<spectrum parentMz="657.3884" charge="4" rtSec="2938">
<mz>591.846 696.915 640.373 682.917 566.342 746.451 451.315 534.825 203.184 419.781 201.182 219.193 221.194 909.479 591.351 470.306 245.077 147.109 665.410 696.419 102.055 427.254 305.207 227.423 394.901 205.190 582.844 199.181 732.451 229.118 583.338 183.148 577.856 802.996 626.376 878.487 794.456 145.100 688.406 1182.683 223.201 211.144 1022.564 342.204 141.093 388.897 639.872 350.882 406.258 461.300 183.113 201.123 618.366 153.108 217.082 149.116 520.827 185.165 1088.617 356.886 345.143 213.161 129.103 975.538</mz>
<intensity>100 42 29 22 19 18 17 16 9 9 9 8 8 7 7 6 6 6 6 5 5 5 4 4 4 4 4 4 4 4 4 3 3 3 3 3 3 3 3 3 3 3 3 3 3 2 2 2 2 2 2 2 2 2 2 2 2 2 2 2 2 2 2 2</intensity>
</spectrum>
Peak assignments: y1 +K(itraq8) at 451.315; y2 +D at 566.342; y3 +V at 665.410; y4 +E at 794.456; y5 +D at 909.479; y6 +I at 1022.564; b1 +(itraq8)-T at 406.258; b2²⁺ +K(itraq8) at 419.781; b3²⁺ +T at 470.306; b4²⁺ +E at 534.825; b5 +N at 1182.683; b5²⁺ at 591.846; b6²⁺ +P at 640.373; b7²⁺ +L at 696.915; b8²⁺ +V at 746.451; b9²⁺ +L at 802.996; b14²⁺ at 1088.617; b3-H2O²⁺ at 461.300; b5-H2O²⁺ at 582.844; b5-NH3²⁺ at 583.338; b7-NH3²⁺ at 688.406; internal PL-CO at 183.148; internal ID-CO at 201.123; internal PL at 211.144; internal DE-CO at 217.082; internal ID at 229.118; internal DE at 245.077; Imm-E at 102.055
Call: (itraq8)-TK(itraq8)TENPLVLIDEVDK(itraq8)
Conf.: secure, 99%
Molecular formula: C96[13C]21H200N27[15N]3O36; Calculated monoisotopic mass: 2625.5357 Da; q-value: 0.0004; Protein: Lon protease homolog, mitochondrial (LONP1, A0A8C2PBZ7); Protein positions: 604-618; Taxon: Capra hircus; Residues whose order the peaks leave open: none

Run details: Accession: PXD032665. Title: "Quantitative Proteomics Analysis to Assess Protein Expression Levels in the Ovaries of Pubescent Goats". Sample from Capra hircus. Protease used: trypsin. Instrument | Q Exactive HF.